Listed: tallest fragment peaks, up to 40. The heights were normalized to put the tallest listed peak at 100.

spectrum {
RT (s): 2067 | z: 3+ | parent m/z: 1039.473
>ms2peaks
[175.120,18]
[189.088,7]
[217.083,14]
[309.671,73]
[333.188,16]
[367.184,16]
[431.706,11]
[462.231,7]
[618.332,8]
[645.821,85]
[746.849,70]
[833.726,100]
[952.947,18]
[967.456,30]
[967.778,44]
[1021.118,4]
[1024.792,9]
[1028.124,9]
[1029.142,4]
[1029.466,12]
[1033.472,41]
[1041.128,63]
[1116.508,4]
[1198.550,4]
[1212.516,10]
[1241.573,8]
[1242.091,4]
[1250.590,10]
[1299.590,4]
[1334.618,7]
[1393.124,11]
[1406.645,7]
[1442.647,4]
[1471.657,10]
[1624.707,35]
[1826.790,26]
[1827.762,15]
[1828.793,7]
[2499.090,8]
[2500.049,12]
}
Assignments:
y1: 175.120
a2: 189.088
b2: 217.083
y5^2: 309.671
y3: 333.188
y6^2: 367.184
y7^2: 431.706
y4: 462.231
y5: 618.332
y11^2: 645.821
y13^2: 746.849
y17^2: 952.947
parent-H2O^3: 1033.472
b12: 1212.516
y22-NH3^2: 1241.573
y24-NH3^2: 1334.618
y26-NH3^2: 1406.645
b28^2: 1471.657
b16: 1624.707
b18: 1826.790
b24: 2499.090
Match: SEAGSADSYTSRPSLDSDVSLEEDRESAR
Probability: 0.90
Close rivals: n/a
Formula: C124H198N38O56
Intensity explained: 58%
Protein: Voltage-dependent L-type calcium channel subunit beta-3 (CACNB3, P54284)
Location: 13-41
Neutral mass: 3115.397 Da

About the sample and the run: The sample material stems from Homo sapiens. Method used for fragmentation: HCD.